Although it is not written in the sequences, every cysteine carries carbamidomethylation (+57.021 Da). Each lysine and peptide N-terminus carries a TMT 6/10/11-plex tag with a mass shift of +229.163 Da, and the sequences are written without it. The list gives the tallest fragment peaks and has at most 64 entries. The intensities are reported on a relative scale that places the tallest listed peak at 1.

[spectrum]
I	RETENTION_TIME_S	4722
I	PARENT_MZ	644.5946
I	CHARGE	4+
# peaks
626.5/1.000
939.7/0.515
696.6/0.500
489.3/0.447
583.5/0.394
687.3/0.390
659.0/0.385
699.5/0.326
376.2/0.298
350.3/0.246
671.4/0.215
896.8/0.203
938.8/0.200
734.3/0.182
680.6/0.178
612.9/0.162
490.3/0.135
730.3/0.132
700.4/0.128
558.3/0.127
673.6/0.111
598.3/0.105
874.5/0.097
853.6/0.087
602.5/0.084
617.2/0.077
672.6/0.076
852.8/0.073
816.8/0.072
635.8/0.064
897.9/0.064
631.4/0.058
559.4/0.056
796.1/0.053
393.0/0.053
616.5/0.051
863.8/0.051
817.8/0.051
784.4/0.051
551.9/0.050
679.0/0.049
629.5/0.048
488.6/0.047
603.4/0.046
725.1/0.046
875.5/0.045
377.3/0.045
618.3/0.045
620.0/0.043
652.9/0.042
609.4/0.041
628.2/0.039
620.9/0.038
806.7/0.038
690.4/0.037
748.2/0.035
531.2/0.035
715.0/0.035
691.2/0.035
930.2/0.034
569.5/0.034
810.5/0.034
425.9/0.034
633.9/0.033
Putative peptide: NVDLLSDMVQEHDEPILK and a sodium ion in place of a proton (+21.982 Da), position not fixed by the fragments
ID confidence: fairly high, 90%
Species: Homo sapiens; Precursor neutral mass: 2574.349 Da
Explained peaks: y(4)^2 (350.3) | y(1) (376.2) | y(1) isotope (377.3) | y(2) (489.3) | y(2) isotope (490.3) | b(3) (558.3) | b(3) isotope (559.4) | y(13)^3 (598.3) | y(3) (602.5) | b(4) (671.4) | b(4) isotope (672.6) | y(9)^2 (680.6) | y(4) (699.5) | y(4) isotope (700.4) | y(10)^2 (730.3) | b(5) (784.4) | y(5)-H2O (810.5) | b(13)^2 (874.5) | y(13)^2 (896.8) | b(14)^2 (938.8)

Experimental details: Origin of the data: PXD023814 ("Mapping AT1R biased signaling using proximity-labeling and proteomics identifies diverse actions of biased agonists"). Species of origin: Homo sapiens. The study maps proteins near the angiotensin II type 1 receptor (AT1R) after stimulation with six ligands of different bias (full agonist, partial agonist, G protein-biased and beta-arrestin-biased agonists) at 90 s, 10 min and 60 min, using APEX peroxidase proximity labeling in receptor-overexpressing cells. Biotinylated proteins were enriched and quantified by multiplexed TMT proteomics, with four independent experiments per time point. Recorded for this sample: material: cells (streptavidin-enriched proximity-labeled proteins); genotype: doxycycline-inducible AT1R-APEX overexpression; extract: biotin-streptavidin enrichment; method: TMT multiplexed labeling, Orbitrap. Protease: trypsin. Acquired with CID fragmentation. Fragment masses are of low resolution, good to about 0.5 m/z.